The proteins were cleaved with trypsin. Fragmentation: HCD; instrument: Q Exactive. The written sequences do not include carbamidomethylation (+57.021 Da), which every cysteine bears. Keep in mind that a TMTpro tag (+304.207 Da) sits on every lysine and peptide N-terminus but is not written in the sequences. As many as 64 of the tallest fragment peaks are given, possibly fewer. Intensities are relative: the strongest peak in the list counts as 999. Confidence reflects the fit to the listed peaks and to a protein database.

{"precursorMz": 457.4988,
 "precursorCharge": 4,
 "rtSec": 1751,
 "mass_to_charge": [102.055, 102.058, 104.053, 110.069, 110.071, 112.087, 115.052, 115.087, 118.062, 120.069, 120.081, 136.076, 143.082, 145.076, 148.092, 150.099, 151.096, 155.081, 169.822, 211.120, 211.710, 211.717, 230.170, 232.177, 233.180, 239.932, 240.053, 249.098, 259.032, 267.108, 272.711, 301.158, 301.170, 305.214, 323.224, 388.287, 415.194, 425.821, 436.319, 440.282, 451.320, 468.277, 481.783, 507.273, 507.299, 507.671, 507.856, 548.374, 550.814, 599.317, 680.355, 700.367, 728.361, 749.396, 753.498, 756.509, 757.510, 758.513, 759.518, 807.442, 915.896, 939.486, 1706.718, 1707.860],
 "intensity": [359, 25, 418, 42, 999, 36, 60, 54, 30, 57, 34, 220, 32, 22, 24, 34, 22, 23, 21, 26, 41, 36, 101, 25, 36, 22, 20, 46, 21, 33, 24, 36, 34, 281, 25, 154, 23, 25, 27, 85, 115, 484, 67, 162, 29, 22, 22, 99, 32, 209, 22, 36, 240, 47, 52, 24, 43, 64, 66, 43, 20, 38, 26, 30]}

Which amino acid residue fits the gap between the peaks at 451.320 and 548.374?
Gap 97.054: proline (P), residue mass 97.053.

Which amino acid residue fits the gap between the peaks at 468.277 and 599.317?
The gap amounts to 131.040; the matching residue is methionine (M) at residue mass 131.040.

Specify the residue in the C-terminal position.
Lysine, symbol K.

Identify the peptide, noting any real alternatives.
YMEHEERPK
P(correct): 99%

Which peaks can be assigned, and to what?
{"102.055": "Imm-E", "104.053": "Imm-M", "110.071": "Imm-H", "112.087": "Imm-R-NH3", "136.076": "Imm-Y", "249.098": "internal EH-H2O", "267.108": "internal EH", "305.214": "whole tag", "415.194": "internal EER", "440.282": "a1", "451.320": "y1", "468.277": "b1", "481.783": "y5++", "548.374": "y2", "599.317": "b2", "680.355": "y8++", "700.367": "a3", "728.361": "b3"}

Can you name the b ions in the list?
b1, b2 and b3.

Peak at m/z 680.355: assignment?
Ion y8++ is the peak at m/z 680.355: the last 8 residues (MEHEERPK), charge 2+.

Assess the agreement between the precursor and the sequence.
Theoretical m/z = 457.4983, thus error = +1.0 ppm.

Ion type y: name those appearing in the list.
y1, y2, y5 and y8.